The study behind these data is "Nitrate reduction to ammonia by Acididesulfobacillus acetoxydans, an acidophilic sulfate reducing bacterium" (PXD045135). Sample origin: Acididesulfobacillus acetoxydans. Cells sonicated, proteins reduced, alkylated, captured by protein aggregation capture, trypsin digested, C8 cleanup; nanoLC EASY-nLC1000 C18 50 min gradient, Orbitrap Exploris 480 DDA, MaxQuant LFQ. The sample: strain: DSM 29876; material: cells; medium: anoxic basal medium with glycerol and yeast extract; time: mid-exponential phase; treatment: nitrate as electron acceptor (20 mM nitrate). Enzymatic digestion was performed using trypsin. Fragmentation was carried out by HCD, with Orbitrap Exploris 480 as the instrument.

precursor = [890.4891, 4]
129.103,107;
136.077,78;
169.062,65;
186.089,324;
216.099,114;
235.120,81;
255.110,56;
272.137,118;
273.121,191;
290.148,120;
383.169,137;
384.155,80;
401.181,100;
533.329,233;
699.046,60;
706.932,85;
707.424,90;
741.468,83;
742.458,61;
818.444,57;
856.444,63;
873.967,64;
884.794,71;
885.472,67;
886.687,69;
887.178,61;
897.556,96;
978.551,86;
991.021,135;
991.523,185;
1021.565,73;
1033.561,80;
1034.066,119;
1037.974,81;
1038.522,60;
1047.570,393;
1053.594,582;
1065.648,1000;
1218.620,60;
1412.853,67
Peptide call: ANSQPEASVLQMDKKTYAIAPHIPAGVATPAILR (toss-up)
Observed mass: 3557.927 Da
Fragment assignments: 136.077 is immonium Y, 169.062 is b2-NH3, 186.089 is b2, 216.099 is int(SQ), 235.120 is int(PH), 255.110 is b3-H2O, 273.121 is b3, 383.169 is b4-H2O, 384.155 is b4-NH3, 401.181 is b4, 533.329 is y11++, 706.932 is y14++, 741.468 is y7, 742.458 is y15++, 897.556 is y9, 1038.522 is b19++, 1053.594 is y30+++, 1065.648 is y11, 1412.853 is y14